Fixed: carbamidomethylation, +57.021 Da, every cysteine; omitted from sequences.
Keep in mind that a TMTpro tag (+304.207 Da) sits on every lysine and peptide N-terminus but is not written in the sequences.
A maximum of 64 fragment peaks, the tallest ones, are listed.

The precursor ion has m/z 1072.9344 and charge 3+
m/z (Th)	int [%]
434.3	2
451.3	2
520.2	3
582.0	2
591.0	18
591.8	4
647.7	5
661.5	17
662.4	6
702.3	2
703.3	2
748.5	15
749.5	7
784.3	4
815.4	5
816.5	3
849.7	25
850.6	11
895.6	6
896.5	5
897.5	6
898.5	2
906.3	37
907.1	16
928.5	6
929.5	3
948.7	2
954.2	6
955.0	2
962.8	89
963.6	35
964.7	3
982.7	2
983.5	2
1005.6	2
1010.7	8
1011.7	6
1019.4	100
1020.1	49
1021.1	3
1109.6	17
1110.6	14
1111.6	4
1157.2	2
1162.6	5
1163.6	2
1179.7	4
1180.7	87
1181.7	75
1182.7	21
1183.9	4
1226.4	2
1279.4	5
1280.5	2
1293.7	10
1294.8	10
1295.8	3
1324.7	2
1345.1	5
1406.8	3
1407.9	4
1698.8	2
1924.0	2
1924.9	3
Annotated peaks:
b1 434.3
y1 451.3
y8^2+ 591.0
y3 661.5
y3 13C 662.4
y4 748.5
y4 13C 749.5
b12^2+ 849.7
y5 895.6
b5 897.5
b5 13C 898.5
b13^2+ 906.3
b14^2+ 962.8
y6 982.7
y6 13C 983.5
b15^2+ 1019.4
b7 1109.6
b7 13C 1110.6
y8-H2O 1162.6
y8-H2O 13C 1163.6
b8-NH3 1179.7
y8 1180.7
y8 13C 1181.7
y9 1293.7
y9 13C 1294.8
b9 1324.7
y10 1406.8
b14 1924.0
Peptide call: ESVNYLVSQQNMLLIPTSFSPLK (prob. 99%)
Modifications: only the fixed ones; Formula: C134[13C]14H240N30[15N]4O42S; Calculated monoisotopic mass: 3215.7761 Da; Precursor error: +1.6 ppm; Backbone bonds with an ion: 13 of 22; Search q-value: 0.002; Neutral mass: 3215.781 Da

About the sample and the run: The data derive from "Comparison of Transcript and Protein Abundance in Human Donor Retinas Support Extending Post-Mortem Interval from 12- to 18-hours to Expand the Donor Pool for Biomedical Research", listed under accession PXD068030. The sample was taken from Homo sapiens. Sample details: material: retina (macular punch inferior to fovea); mixed in multiplex: post-mortem interval 12 h and 18 h, 7 donors; fraction: high pH fraction 35% acetonitrile. Cleavage enzyme: trypsin. Acquired on Orbitrap Eclipse with CID. The fragment scans are low resolution (about ±0.5 m/z).